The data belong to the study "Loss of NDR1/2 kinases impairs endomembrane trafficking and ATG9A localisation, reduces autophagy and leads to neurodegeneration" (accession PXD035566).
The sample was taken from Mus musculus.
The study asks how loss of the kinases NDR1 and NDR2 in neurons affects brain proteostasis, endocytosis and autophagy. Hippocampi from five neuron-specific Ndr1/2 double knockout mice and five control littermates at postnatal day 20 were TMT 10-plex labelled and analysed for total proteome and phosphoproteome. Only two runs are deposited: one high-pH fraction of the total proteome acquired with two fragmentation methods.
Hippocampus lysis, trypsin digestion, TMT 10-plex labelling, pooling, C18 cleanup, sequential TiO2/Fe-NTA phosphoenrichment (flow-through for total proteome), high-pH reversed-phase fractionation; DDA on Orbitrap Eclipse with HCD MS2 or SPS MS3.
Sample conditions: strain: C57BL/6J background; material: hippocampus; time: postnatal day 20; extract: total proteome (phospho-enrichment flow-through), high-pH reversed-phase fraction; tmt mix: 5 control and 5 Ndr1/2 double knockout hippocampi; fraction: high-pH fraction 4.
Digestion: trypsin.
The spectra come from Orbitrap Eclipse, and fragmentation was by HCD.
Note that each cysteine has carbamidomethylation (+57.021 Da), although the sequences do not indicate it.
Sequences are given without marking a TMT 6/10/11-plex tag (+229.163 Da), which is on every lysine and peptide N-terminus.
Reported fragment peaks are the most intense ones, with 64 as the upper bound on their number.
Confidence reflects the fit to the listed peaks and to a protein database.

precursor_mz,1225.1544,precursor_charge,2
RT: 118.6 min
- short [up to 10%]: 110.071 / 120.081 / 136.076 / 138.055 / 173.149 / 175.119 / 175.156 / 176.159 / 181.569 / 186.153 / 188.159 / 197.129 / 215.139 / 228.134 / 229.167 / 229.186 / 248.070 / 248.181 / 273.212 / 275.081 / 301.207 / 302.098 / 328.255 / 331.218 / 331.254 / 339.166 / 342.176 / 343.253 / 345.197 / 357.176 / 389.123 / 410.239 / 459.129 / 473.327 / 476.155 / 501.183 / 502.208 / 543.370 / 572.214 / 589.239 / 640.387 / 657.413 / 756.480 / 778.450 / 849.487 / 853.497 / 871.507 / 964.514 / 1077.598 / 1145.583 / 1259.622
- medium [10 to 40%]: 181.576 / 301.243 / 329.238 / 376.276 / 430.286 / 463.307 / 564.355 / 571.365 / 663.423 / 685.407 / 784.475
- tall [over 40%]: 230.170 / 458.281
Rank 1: VELNVSCNNLLDADVTSK
Confidence: 0.99
Calculated monoisotopic mass: 2448.2936 Da
Error: +0.3 ppm
Matched intensity: 81%
Species: Mus musculus
Order not fixed by the main ion series: C7-N8
Marked peaks: int LN at 228.134, intact tag at 230.170, int SC at 248.070, int CN at 275.081, a1 at 301.243, int DAD at 302.098, b1 at 329.238, int ELN-H2O at 339.166, int NNL at 342.176, int ELN at 357.176, y1 at 376.276, int CNN at 389.123, a2 at 430.286, b2 at 458.281, y2 at 463.307, int SCNN at 476.155, int CNNL at 502.208, a3 at 543.370, y3 at 564.355, b3 at 571.365, a4 at 657.413, y4 at 663.423, b4 at 685.407, a5 at 756.480, y5 at 778.450, b5 at 784.475, y6 at 849.487, b6-H2O at 853.497, b6 at 871.507, y7 at 964.514, y8 at 1077.598, b8 at 1145.583, b9 at 1259.622